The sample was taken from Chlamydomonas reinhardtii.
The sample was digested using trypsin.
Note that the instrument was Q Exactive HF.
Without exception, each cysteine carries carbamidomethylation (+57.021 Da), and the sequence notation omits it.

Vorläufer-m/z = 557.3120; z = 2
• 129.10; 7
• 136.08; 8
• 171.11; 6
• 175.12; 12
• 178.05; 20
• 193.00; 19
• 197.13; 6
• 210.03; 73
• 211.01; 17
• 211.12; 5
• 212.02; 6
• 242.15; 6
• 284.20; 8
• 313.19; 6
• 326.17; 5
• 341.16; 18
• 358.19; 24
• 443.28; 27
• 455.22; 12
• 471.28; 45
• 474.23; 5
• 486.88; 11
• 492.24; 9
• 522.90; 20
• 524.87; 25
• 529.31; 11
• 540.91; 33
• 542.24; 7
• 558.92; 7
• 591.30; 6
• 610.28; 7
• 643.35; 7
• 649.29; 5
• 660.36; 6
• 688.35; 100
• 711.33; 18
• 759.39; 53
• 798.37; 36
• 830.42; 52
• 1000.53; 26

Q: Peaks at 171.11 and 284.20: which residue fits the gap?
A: The gap is 113.09, which matches leucine or isoleucine (L/I), residue mass 113.08.

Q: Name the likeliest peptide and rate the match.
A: LGLAAPVEESK
Reliability: 99%

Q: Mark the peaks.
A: 129.10: y1-H2O+, 171.11: b2+, 242.15: int. GLA, 284.20: b3+, 313.19: int. GLAA, 326.17: int. PVE, 455.22: int. PVEE, 474.23: y4-H2O+, 492.24: y4+, 591.30: y5+, 688.35: y6+, 759.39: y7+, 830.42: y8+, 1000.53: y10+

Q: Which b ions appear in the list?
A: b2 and b3.

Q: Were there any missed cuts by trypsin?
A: Missed cleavages: none.

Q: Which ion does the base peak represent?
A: The signal at m/z 688.35 corresponds to y6+, namely the last 6 residues (PVEESK), charge 1+.